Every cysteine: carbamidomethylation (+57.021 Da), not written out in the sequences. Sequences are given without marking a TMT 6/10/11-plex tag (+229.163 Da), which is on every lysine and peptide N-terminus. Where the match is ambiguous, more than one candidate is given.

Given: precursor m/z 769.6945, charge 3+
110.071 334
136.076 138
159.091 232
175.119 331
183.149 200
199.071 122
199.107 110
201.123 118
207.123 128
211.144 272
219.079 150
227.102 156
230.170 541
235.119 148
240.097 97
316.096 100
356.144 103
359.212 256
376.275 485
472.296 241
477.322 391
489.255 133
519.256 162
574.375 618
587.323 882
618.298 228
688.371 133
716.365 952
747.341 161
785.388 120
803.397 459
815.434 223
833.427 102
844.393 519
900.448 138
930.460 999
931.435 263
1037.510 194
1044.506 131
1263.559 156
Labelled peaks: 159.091 -> W immonium, 175.119 -> y(1), 199.107 -> PE-CO internal, 201.123 -> LS internal, 219.079 -> MS internal, 227.102 -> PE internal, 230.170 -> tag ion, 356.144 -> PEE internal, 359.212 -> b(1), 472.296 -> b(2), 489.255 -> y(3), 587.323 -> b(3), 618.298 -> y(4), 688.371 -> a(4), 716.365 -> b(4), 747.341 -> y(5), 815.434 -> b(5), 844.393 -> y(6), 930.460 -> b(6), 1044.506 -> y(8), 1263.559 -> b(9)
Best hit: ELDEVDMSDLSPEEQWR
P(correct): 99%
Modifications: only the fixed ones
Error: +1.8 ppm
Matched intensity: 60%
Bond coverage: 12 of 16
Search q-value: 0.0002
Protein's organism: Homo sapiens
Precursor neutral mass: 2306.062 Da
Stretches of unproven order: M7-D9, L10-S11, Q15-W16

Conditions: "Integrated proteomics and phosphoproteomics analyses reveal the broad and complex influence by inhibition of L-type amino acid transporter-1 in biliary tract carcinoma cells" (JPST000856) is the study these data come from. Sample source (organism): Homo sapiens. Sample conditions: strain: KKU-100; material: biliary tract cancer cells; extract: whole proteome. Protein digestion was performed with trypsin. MS used: Q Exactive.